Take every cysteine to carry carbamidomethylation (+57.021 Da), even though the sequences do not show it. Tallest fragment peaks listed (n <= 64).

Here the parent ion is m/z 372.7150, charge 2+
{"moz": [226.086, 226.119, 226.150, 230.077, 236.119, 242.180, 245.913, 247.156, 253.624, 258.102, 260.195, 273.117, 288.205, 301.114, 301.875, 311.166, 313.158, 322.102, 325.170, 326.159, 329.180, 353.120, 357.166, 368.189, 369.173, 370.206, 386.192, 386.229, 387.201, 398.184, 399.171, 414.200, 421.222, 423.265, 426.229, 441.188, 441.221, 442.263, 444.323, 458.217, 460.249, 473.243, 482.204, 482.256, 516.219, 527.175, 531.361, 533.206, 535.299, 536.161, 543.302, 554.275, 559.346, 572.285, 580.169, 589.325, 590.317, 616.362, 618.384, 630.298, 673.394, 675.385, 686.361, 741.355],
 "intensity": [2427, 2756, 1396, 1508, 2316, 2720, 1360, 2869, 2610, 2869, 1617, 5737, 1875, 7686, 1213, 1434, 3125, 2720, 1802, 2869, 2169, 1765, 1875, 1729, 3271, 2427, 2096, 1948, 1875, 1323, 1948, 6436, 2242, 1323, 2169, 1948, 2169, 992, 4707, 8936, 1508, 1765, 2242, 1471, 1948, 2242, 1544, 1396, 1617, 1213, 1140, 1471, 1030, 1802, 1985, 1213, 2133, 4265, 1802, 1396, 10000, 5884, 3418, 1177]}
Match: AGGDALLK, 98%
Matched intensity: 18%
Bonds covered: 5 of 7
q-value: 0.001
Protein's organism: Caulobacter vibrioides
Measured neutral mass: 743.415 Da
Residues whose order the peaks leave open: A5-L6, L7-K8
Interpreted peaks:
ion	m/z
y(7)	673.394
b(4)	301.114
y(4)	444.323
y(6)	616.362
y(2)	260.195
y(5)	559.346

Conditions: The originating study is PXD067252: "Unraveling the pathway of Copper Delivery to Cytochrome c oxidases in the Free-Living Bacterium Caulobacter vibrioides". The specimen is from Caulobacter vibrioides NA1000. Experimental condition: strain: NA1000; material: whole cells. The protease used was trypsin. The instrument used was timsTOF Pro.